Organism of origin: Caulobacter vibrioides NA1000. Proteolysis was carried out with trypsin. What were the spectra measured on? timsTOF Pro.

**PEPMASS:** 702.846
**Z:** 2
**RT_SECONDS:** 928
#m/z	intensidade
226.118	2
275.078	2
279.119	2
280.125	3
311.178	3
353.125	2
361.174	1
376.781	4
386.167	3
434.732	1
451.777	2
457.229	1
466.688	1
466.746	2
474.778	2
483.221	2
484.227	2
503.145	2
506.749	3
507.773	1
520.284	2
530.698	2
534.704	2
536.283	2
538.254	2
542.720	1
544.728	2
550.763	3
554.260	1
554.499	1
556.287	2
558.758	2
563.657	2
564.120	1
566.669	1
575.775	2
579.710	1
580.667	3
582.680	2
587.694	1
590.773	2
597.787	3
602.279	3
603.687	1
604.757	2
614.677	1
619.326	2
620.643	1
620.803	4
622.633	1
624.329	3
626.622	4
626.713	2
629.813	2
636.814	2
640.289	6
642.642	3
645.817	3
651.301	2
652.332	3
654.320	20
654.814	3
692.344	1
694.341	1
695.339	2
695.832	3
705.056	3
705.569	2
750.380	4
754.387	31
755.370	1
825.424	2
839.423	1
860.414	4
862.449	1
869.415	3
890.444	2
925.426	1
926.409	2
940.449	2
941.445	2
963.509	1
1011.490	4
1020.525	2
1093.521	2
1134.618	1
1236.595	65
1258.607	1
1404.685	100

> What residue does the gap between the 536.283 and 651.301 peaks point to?
The peaks are 115.018 apart, matching aspartate (D) with residue mass 115.027.

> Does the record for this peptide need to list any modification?
The answer is no.

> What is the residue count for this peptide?
Residue count: 13.

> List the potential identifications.
PAPQAADPHAHHR
Confidence: 99%

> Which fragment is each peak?
m/z 1404.685: p
m/z 1236.595: y11
m/z 754.387: y6
m/z 654.320: y12²⁺
m/z 1011.490: y9
m/z 869.415: y7
m/z 386.167: int QAAD
m/z 645.817: y12-NH3²⁺
m/z 483.221: int HAHH
m/z 536.283: b6
m/z 651.301: b7
m/z 538.254: b11-H2O²⁺
m/z 941.445: y8 M+1
m/z 1093.521: b11
m/z 940.449: y8
m/z 694.341: p-NH3²⁺